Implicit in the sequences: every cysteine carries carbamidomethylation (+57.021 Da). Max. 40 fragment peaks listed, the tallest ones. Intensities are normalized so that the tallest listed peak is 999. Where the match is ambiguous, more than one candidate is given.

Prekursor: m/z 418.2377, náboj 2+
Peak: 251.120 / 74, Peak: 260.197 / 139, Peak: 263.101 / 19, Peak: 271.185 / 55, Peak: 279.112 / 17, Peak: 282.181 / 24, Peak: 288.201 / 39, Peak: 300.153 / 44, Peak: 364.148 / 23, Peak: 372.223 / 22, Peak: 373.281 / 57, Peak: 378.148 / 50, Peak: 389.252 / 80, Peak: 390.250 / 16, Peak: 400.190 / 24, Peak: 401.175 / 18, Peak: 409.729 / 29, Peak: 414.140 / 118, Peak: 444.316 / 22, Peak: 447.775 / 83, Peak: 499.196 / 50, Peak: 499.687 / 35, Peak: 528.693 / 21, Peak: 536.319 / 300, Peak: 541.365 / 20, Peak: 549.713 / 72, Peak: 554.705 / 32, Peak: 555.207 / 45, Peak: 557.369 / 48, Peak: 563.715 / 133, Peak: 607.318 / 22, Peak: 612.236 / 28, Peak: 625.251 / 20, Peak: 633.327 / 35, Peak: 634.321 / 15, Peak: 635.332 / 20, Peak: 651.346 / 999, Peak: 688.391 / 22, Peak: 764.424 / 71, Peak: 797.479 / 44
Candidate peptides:
1. ALDFTLR, 99%
PTMs: none
Chemical formula: C38H62N10O11
Theoretical neutral mass: 834.4600 Da
Error: +1.1 ppm
Intensity explained: 56%
Backbone bonds with an ion: 5 of 6
Protein: Methyltransferase, RsmB/NOP family (MXAN_2578, Q1D976)
Order not shown by the fragments: L6-R7
Ion assignments:
Peak: 251.120 / 74 [?], Peak: 260.197 / 139 [?], Peak: 263.101 / 19 [int. DF], Peak: 271.185 / 55 [?], Peak: 279.112 / 17 [?], Peak: 282.181 / 24 [?], Peak: 288.201 / 39 [y2], Peak: 300.153 / 44 [b3], Peak: 364.148 / 23 [int. DFT], Peak: 372.223 / 22 [y3-NH3], Peak: 373.281 / 57 [?], Peak: 378.148 / 50 [?], Peak: 389.252 / 80 [y3], Peak: 390.250 / 16 [?], Peak: 400.190 / 24 [?], Peak: 401.175 / 18 [?], Peak: 409.729 / 29 [parent-NH3 2+], Peak: 414.140 / 118 [?], Peak: 444.316 / 22 [?], Peak: 447.775 / 83 [?], Peak: 499.196 / 50 [?], Peak: 499.687 / 35 [?], Peak: 528.693 / 21 [?], Peak: 536.319 / 300 [y4], Peak: 541.365 / 20 [?], Peak: 549.713 / 72 [?], Peak: 554.705 / 32 [?], Peak: 555.207 / 45 [?], Peak: 557.369 / 48 [?], Peak: 563.715 / 133 [?], Peak: 607.318 / 22 [?], Peak: 612.236 / 28 [?], Peak: 625.251 / 20 [?], Peak: 633.327 / 35 [y5-H2O], Peak: 634.321 / 15 [y5-NH3], Peak: 635.332 / 20 [?], Peak: 651.346 / 999 [y5], Peak: 688.391 / 22 [?], Peak: 764.424 / 71 [y6], Peak: 797.479 / 44 [?]

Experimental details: Source species: Myxococcus xanthus DK 1622. Cleavage enzyme: trypsin. The peptide ions were fragmented by HCD; the mass spectrometer was Orbitrap Exploris 480.